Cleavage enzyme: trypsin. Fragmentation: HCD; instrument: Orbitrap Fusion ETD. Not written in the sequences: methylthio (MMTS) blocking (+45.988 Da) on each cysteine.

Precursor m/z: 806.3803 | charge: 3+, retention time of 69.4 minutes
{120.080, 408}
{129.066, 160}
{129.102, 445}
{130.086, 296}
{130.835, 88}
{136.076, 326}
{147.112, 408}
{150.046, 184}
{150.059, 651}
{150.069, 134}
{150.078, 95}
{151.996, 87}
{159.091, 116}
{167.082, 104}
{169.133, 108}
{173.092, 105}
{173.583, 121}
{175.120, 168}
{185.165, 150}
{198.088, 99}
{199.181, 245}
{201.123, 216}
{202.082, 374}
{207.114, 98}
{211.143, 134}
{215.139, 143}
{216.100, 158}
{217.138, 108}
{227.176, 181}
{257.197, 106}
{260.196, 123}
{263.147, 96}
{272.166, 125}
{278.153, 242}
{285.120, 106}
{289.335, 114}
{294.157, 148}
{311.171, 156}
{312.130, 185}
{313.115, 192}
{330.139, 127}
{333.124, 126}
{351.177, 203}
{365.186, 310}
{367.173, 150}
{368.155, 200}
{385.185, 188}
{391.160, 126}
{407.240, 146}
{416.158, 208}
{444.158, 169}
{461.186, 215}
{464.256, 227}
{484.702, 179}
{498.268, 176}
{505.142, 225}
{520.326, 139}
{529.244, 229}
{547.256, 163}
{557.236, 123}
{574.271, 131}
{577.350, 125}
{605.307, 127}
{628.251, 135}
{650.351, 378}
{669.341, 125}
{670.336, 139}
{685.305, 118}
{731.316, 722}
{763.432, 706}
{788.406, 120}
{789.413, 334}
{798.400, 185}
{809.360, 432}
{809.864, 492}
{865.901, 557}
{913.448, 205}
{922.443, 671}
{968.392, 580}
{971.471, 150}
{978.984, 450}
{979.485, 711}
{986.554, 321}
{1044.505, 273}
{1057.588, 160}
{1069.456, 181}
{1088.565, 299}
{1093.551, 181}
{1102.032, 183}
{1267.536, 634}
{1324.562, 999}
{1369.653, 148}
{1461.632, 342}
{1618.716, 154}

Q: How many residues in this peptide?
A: 23 residues in total.

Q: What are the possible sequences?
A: AGSNMLLIGVHGPTTPCEEVSMK
P(correct): 0.99

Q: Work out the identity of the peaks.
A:
  147.112 y1
  278.153 y2
  365.186 y3
  464.256 y4
  968.392 y8
  484.702 y8^2
  1069.456 y9
  1267.536 y11
  1324.562 y12
  1461.632 y13
  731.316 y13^2
  809.360 y15^2
  865.901 y16^2
  922.443 y17^2
  978.984 y18^2
  1044.505 y19^2
  129.066 b2
  216.100 b3
  330.139 b4
  461.186 b5
  574.271 b6
  129.102 y1-H2O
  130.086 y1-NH3
  913.448 y17-H2O^2
  198.088 b3-H2O
  312.130 b4-H2O
  313.115 b4-NH3
  444.158 b5-NH3
  557.236 b6-NH3
  669.341 b7-H2O
  670.336 b7-NH3
  199.181 internal-LL-CO
  202.082 internal-SN
  227.176 internal-LL
  294.157 internal-GVH
  333.124 internal-SNM
  351.177 internal-GVHG
  407.240 internal-IGVH
  505.142 internal-PCEE
  809.864 y15^2 M+1
  979.485 y18^2 M+1